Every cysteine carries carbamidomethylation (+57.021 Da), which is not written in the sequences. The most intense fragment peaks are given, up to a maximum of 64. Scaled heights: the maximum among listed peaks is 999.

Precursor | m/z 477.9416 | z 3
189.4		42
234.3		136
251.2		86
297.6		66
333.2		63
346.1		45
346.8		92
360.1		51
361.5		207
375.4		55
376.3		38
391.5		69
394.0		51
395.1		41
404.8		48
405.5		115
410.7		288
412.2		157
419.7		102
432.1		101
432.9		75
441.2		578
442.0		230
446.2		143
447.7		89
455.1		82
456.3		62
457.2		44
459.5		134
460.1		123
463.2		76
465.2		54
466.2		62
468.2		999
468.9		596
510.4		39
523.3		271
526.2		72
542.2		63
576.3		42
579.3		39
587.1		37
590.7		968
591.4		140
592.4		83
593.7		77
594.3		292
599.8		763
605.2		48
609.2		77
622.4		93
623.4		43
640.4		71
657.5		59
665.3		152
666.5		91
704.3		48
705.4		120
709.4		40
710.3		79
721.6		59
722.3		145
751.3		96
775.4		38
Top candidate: VK[Label:13C(6)]PFMTGAAEQIK[Label:13C(6)] [high, 99%]
Precursor mass error: +2.5 ppm
Intensity explained: 30%
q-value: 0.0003
Protein: Translationally-controlled tumor protein (Tpt1, P63028)
Species: Mus musculus
Neutral mass: 1430.803 Da
Peak assignments: 523.3 -> y4; 594.3 -> y5; 665.3 -> y6; 333.2 -> y6++; 722.3 -> y7; 412.2 -> y8++; 599.8 -> y11++; 609.2 -> b5; 710.3 -> b6; 419.7 -> b8++; 455.1 -> b9++; 640.4 -> b12++; 576.3 -> y5-H2O; 346.8 -> b6-H2O++; 410.7 -> b8-H2O++; 446.2 -> b9-H2O++

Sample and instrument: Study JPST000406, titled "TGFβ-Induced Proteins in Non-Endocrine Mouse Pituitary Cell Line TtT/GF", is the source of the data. The biological source of the sample is Mus musculus. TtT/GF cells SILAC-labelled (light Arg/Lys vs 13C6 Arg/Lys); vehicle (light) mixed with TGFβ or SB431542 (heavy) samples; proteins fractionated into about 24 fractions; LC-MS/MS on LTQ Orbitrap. Sample details: strain: TtT/GF; material: cultured cells; silac mix: vehicle (light) and SB431542 TGFβ receptor I inhibitor (heavy); fraction: fraction 20. Proteins were cut into peptides with trypsin. Mass spectrometer: LTQ Orbitrap. The fragment scans are low resolution (about ±0.5 m/z).